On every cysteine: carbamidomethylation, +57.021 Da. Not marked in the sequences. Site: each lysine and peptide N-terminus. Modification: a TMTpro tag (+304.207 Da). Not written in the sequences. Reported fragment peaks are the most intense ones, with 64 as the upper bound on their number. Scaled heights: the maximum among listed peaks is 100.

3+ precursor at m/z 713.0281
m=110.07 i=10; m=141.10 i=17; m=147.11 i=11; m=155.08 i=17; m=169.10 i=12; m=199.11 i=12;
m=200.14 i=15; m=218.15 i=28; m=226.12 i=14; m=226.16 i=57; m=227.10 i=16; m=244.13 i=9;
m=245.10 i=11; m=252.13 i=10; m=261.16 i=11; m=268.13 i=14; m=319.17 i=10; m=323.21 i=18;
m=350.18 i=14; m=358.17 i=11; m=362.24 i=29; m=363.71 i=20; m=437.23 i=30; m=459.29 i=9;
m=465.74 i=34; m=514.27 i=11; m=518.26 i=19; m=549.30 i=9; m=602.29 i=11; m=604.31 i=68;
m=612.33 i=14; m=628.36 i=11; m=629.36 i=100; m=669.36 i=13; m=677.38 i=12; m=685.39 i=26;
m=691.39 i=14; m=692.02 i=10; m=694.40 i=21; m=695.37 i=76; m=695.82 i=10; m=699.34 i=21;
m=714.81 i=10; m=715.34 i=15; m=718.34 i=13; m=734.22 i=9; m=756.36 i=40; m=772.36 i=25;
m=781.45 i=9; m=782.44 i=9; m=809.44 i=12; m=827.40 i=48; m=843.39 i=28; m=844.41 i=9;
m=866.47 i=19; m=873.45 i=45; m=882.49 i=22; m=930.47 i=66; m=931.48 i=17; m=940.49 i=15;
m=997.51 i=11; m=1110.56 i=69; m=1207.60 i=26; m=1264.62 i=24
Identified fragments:
  319.17 y(3)
  602.29 y(6)
  699.34 y(7)
  350.18 y(7)^2
  756.36 y(8)
  827.40 y(9)
  940.49 y(10)
  997.51 y(11)
  1110.56 y(12)
  1207.60 y(13)
  604.31 y(13)^2
  1264.62 y(14)
  362.24 b(1)
  459.29 b(2)
  629.36 b(4)
  873.45 b(6)
  930.47 b(7)
  809.44 b(6)-CH4SO
  866.47 b(7)-CH4SO
  155.08 int GP
  226.12 int AGP
  245.10 int PM[+15.9949]
  252.13 int GPP
  268.13 int PP[+15.9949]G
  931.48 b(7) 13C
Possible sequences:
- GPP[+15.9949]GPM[+15.9949]GPP[+15.9949]GLAGPPGESGR (toss-up, 55%)
- GPP[+15.9949]GP[+15.9949]MGPP[+15.9949]GLAGPPGESGR (long shot, 15%)
Observed mass: 2136.062 Da

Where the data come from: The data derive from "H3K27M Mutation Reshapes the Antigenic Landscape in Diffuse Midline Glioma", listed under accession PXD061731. The sample was prepared from Homo sapiens. The study asks how the H3K27M histone mutation shapes HLA class I peptide presentation in paediatric diffuse midline glioma. Patient-derived H3K27M-mutant cell lines and isogenic lines with the mutant allele knocked out were profiled by immunopeptidomics, basal and after IFN-gamma stimulation. This subset holds the untreated BT245 parental and knockout samples, each as two acetonitrile fraction pools. The sample: strain: BT245; material: cells; genotype: H3K27M mutant (parental); health: diffuse midline glioma, H3K27-altered; treatment: untreated; medium: tumour stem medium; extract: HLA class I immunoprecipitation (W6/32). Proteins were digested with trypsin. Fragmentation: HCD; instrument: Orbitrap Exploris 480.